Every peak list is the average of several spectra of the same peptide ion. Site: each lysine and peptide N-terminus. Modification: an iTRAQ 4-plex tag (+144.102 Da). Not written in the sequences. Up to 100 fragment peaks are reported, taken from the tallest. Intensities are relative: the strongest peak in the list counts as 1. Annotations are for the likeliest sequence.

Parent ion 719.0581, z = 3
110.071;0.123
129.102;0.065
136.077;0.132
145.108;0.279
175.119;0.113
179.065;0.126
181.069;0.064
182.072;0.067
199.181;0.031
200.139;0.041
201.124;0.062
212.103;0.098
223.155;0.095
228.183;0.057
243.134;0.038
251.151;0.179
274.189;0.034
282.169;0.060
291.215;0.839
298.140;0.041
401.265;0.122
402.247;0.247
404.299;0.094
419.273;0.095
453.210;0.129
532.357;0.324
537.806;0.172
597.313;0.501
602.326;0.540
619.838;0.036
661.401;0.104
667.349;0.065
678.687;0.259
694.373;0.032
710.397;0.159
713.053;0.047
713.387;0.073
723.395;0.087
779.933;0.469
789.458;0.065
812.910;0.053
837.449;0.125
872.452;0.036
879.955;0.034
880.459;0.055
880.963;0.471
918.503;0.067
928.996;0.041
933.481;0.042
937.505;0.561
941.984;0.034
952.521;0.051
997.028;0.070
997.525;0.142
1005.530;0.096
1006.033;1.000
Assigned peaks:
  291.215 y1
  419.273 y2
  532.357 y3
  661.401 y4
  789.458 y5
  918.503 y6
  537.806 y7 2+
  602.326 y8 2+
  723.395 y10 2+
  779.933 y11 2+
  837.449 y12 2+
  880.963 y13 2+
  937.505 y14 2+
  282.169 b1
  597.313 b4
  710.397 b5
  952.521 b7
  274.189 y1-NH3
  401.265 y2-H2O
  402.247 y2-NH3
  872.452 y13-NH3 2+
  928.996 y14-NH3 2+
  713.053 precursor-H2O 3+
  713.387 precursor-NH3 3+
  201.124 internal-LS
  243.134 internal-IE
  110.071 immonium H
  145.108 cleaved tag
Peptide call: HLSDIIEEREQELQK (very high, 99%)
Modifications: only the fixed ones; Elemental formula: C87[13C]6H155N25[15N]2O31; Calculated monoisotopic mass: 2154.1524 Da; Intensity explained: 64%; Bonds covered: 13 of 14; Order not fixed by the main ion series: I6-E7

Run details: The sample was taken from Plasmodium falciparum. Fragment ions were generated by HCD.